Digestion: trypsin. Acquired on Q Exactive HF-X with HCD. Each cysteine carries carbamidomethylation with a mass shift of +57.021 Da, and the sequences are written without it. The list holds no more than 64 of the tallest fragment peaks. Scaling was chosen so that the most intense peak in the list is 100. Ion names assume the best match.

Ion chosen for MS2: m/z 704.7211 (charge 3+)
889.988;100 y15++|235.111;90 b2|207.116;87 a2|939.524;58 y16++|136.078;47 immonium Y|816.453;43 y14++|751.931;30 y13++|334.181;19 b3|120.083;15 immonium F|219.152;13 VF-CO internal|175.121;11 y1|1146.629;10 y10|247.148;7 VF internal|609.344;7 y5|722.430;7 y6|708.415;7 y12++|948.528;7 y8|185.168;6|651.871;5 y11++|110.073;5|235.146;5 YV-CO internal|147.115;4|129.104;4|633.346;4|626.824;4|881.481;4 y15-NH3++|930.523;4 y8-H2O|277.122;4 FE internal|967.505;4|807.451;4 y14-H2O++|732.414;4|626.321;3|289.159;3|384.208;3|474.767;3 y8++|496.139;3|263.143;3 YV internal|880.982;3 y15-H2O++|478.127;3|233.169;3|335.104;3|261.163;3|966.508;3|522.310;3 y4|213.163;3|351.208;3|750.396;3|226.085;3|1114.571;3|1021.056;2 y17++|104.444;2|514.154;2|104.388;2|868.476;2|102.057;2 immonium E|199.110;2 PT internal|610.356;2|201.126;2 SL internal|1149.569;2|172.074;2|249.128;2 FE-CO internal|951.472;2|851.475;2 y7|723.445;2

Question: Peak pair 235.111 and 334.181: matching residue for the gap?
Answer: The residue matching the gap of 99.070 is valine (V), residue mass 99.068.

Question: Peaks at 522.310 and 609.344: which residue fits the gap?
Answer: Measured gap 87.034 versus residue mass 87.032: a match to serine (S).

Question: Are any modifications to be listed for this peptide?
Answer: Nope.

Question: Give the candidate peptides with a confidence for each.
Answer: {"AYVFESLRPTPELSYAIR": 0.99}